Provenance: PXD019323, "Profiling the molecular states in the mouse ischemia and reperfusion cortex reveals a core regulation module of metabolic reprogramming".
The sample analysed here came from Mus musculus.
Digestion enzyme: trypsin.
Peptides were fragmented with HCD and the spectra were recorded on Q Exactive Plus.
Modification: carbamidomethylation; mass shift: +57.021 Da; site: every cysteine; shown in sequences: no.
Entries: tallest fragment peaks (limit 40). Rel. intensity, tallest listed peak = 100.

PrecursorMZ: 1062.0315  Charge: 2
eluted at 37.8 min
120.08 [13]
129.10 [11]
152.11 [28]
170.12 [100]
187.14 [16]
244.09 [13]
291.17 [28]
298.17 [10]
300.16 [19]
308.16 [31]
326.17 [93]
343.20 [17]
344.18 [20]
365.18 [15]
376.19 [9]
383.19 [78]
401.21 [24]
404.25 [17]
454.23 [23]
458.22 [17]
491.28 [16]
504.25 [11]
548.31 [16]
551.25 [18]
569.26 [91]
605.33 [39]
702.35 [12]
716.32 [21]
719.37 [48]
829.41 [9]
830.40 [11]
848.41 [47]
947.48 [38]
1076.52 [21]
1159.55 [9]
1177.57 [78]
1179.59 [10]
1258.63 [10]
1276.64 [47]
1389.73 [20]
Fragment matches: 291.17 y3 +GSK; 404.25 y4 +L; 491.28 y5 +S; 548.31 y6 +G; 605.33 y7 +G; 719.37 y8 +N; 848.41 y9 +E; 947.48 y10 +V; 1076.52 y11 +E; 1177.57 y12 +T; 1276.64 y13 +V; 1389.73 y14 +L; 344.18 b2 +EK(hib); 401.21 b3 +G; 129.10 y1-H2O; 702.35 y8-NH3; 326.17 b2-H2O; 383.19 b3-H2O; 454.23 b4-H2O; 569.26 b5-H2O; 716.32 b6-H2O; 829.41 b7-H2O; 830.40 b7-NH3; 1159.55 b10-NH3; 1258.63 b11-NH3; 244.09 internal EN; 343.20 internal K(hib)GA; 376.19 internal DFL; 458.22 internal K(hib)GAD; 120.08 Imm-F
Possible sequences:
1. EK(hib)GADFLVTEVENGGSLGSK, 90%
Mods: hydroxyisobutyrylation on K2
Elemental formula: C91H147N23O35
Precursor error: +2.6 ppm
Intensity explained: 78%
Cleavages seen: 14 of 19
Species: Mus musculus